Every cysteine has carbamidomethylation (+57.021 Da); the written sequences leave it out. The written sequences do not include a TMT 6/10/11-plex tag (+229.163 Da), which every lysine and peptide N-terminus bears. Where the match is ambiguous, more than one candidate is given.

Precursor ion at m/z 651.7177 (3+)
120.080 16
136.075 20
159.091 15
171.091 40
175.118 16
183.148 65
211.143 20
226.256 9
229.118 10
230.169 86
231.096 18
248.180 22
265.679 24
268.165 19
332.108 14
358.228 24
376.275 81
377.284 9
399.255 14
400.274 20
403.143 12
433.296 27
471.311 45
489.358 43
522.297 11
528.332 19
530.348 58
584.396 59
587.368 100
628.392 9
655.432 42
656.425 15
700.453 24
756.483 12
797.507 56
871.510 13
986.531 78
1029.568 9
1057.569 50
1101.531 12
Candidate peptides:
1. QLIATDDAVPLGPGK | very high
Molecular formula: C82[13C]8H151N19[15N]2O26
Calculated monoisotopic mass: 1952.1348 Da
Precursor mass error: -1.8 ppm
Share of listed intensity explained: 75%
Bond coverage: 14 of 14
Protein's organism: Homo sapiens
Observed mass: 1952.131 Da
Explained peaks:
183.148,int PL-CO
211.143,int PL
230.169,intact tag
265.679,y3++
268.165,int AVP
332.108,int TDD
358.228,b1
376.275,y1
399.255,y6++
403.143,int ATDD
433.296,y2
471.311,b2
530.348,y3
584.396,b3
587.368,y4
655.432,b4
700.453,y5
756.483,b5
797.507,y6
871.510,b6
986.531,b7
1029.568,a8
1057.569,b8

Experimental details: The sample was sourced from Homo sapiens. Conditions of this sample: strain: SaOS-2; material: osteosarcoma cells; tmt mix: MST4 overexpression and empty vector control, three replicates each. The enzyme used for digestion was trypsin. Fragmentation by HCD; spectra measured on Orbitrap Fusion.